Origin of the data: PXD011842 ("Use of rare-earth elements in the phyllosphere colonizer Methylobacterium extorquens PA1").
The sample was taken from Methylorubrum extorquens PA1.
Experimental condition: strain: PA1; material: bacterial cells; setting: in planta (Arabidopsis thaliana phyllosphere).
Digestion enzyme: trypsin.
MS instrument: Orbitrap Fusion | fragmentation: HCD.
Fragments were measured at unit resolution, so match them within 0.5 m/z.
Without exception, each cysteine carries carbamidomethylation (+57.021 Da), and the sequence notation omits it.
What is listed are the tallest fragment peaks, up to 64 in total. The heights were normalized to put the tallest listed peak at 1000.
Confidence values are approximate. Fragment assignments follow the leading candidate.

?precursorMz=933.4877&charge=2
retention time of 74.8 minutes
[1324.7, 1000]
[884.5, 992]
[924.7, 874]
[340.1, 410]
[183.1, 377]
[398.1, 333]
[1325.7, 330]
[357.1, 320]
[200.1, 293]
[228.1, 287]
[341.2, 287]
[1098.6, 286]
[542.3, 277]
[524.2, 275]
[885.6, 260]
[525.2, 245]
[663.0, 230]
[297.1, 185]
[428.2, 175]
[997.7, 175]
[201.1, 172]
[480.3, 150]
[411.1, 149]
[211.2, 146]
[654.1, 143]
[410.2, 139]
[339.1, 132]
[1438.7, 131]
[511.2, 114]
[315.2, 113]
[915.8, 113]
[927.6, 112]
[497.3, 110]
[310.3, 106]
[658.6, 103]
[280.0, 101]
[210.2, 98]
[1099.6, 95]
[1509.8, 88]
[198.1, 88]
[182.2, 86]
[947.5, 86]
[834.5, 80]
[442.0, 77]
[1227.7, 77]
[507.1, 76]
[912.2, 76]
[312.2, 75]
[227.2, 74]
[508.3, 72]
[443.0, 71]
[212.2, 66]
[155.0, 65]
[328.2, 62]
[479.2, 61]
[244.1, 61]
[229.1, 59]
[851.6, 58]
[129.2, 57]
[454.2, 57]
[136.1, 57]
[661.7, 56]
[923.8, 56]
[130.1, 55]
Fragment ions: y2 at 244.1 | y4 at 398.1 | y5 at 511.2 | y6 at 658.6 | y8 at 884.5 | y9 at 997.7 | y10 at 1098.6 | y11 at 1227.7 | y12 at 1324.7 | y12++ at 663.0 | y13 at 1438.7 | y14 at 1509.8 | b2 at 228.1 | b3 at 357.1 | b4 at 428.2 | b5 at 542.3 | y1-H2O at 129.2 | y2-NH3 at 227.2 | y12-H2O++ at 654.1 | b2-H2O at 210.2 | b2-NH3 at 211.2 | b3-H2O at 339.1 | b3-NH3 at 340.1 | b4-H2O at 410.2 | b4-NH3 at 411.1 | b5-H2O at 524.2 | b8-H2O at 851.6 | a2 at 200.1 | prec-H2O++ at 924.7 | y8 isotope at 885.6 | y10 isotope at 1099.6 | y12 isotope at 1325.7
Peptide: QVEANPETLPEFLGPPK (99%)
Chemical formula: C85H132N20O27 | Monoisotopic mass: 1864.9571 Da | Mass error: +2.0 ppm | Bonds covered: 12 of 16 | Residues the ladder does not order: Q1-V2, P10-E11, G14-P15, P16-K17